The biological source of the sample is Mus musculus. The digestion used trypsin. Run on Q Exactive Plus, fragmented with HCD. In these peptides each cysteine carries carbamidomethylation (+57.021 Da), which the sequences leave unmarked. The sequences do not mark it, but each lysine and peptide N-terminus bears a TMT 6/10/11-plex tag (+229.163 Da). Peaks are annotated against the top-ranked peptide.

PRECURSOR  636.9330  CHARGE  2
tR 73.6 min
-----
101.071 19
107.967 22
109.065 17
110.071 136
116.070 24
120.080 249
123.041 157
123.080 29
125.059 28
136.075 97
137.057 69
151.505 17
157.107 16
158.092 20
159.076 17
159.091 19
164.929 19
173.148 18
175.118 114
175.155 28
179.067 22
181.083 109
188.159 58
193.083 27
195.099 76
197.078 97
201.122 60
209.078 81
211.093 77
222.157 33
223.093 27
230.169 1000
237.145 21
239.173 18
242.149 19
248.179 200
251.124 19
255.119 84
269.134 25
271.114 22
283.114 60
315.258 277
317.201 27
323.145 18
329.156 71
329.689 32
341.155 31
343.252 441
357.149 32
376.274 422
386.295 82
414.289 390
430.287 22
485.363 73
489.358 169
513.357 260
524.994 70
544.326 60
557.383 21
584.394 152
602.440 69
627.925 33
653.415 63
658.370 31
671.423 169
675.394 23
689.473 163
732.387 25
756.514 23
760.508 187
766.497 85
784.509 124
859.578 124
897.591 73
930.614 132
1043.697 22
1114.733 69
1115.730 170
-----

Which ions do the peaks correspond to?
376.274	y1
489.358	y2
602.440	y3
689.473	y4
760.508	y5
859.578	y6
930.614	y7
343.252	b1
414.289	b2
513.357	b3
584.394	b4
671.423	b5
784.509	b6
897.591	b7
653.415	b5-H2O
766.497	b6-H2O
315.258	a1
386.295	a2
485.363	a3
756.514	a6
627.925	precursor-H2O 2+
159.076	int. AS
201.122	int. SL
242.149	int. AVA
230.169	intact tag

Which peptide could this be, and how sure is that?
LAVASLLK (prob. 99%)

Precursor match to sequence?
A theoretical m/z of 636.9364 puts the error at -5.3 ppm.

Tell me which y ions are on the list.
y1, y2, y3, y4, y5, y6 and y7.

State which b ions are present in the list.
b1, b2, b3, b4, b5, b6 and b7.